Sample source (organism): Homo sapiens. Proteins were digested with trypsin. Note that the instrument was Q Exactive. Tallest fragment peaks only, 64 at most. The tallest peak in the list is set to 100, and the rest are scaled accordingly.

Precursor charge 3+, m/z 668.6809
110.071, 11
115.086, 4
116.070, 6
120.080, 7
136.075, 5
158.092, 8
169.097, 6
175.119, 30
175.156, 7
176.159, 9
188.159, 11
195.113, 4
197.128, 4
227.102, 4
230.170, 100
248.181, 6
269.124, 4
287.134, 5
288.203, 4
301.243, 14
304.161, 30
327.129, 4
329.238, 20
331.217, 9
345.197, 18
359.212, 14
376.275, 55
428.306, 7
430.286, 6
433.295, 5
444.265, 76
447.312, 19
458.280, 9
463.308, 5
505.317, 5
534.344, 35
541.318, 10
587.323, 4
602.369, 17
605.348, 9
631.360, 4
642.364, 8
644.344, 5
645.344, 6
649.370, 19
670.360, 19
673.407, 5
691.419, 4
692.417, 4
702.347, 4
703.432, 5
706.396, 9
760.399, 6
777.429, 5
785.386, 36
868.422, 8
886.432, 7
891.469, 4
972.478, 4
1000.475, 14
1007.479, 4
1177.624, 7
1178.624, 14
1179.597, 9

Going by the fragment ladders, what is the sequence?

Precursor m/z 668.6809 at 3+ works out to 2003.021 Da neutral mass.

Beginning at water plus a proton (19.018), read the y ions from the C-terminus:
y1 376.275: +357.257 = K(+229.16)
y2 447.312: +71.037 = A
y3 534.344: +87.032 = S
y4 649.370: +115.026 = D
y5 777.429: +128.059 = Q
y6 891.469: +114.040 = N
MH+ exceeds the last y ion by 1112.56, corresponding to an unresolved gap

b fragments, read from the N-terminus, starting with one proton (1.007):
b1 329.238: +328.231 = V with the terminal +229.16
b2 444.265: +115.027 = D
b3 541.318: +97.053 = P
b4 670.360: +129.042 = E
b5 785.386: +115.026 = D
b6 886.432: +101.046 = T
b7 1000.475: +114.043 = N

b 1000.475 plus y 891.469 differs from the neutral mass plus two protons by 113.09 = L/I

Record: peptide (tmt)-VDPEDTNLNQDSAK(tmt), matched; mass 2003.021 Da, calculated. The mass differences alone cannot distinguish L from I.

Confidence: near certain, 99%
What each peak is:
int. PE 227.102
cleaved tag 230.170
a1 301.243
b1 329.238
y1 376.275
y2-NH3 430.286
b2 444.265
y2 447.312
y3 534.344
b3 541.318
y4-H2O 631.360
a4 642.364
y4 649.370
b4 670.360
y5-NH3 760.399
y5 777.429
b5 785.386
b6-H2O 868.422
b6 886.432
y6 891.469
a7 972.478
b7 1000.475